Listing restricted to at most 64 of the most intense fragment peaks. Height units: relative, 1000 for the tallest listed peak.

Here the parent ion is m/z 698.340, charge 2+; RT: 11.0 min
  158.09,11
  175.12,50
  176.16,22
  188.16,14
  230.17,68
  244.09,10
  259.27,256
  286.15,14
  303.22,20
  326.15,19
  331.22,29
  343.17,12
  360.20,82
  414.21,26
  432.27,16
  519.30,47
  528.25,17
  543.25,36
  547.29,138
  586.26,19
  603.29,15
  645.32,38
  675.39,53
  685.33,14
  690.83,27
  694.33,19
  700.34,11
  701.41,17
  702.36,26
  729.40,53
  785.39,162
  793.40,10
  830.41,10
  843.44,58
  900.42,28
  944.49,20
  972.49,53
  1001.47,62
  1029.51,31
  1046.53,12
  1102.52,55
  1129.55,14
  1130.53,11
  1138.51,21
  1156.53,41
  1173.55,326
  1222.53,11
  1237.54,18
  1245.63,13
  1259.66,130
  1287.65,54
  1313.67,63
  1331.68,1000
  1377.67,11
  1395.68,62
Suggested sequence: [TMT6plex]-TTDM[Oxidation]VNEGQR
Probability: 0.99
Other candidates: none
PTMs: a TMT 6/10/11-plex tag on the N-terminus and oxidation on M4
Elemental formula: C52[13C]4H95N16[15N]O22S
Calculated monoisotopic mass: 1394.6663 Da
Share of listed intensity explained: 32%
Bonds covered: 7 of 9
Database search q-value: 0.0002
Taxon: Bacillus subtilis
Residues whose order the peaks leave open: N6-E7, G8-Q9
Labelled peaks: 175.12 [y1], 360.20 [y3], 603.29 [y5], 702.36 [y6], 331.22 [b1], 432.27 [b2], 547.29 [b3], 694.33 [b4], 793.40 [b5], 158.09 [y1-NH3], 286.15 [y2-NH3], 343.17 [y3-NH3], 586.26 [y5-NH3], 685.33 [y6-NH3], 785.39 [y7-CH4SO], 900.42 [y8-CH4SO], 1001.47 [y9-CH4SO], 729.40 [b5-CH4SO], 843.44 [b6-CH4SO], 972.49 [b7-CH4SO], 1029.51 [b8-CH4SO], 303.22 [a1], 519.30 [a3], 1395.68 [precursor], 230.17 [intact tag]

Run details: The sample originates from Bacillus subtilis PY79. Sample details: strain: PY79; material: mature spores; extract: high pH reversed-phase peptide fraction; fraction: 1. Proteins were digested with trypsin. Recorded on Orbitrap Fusion.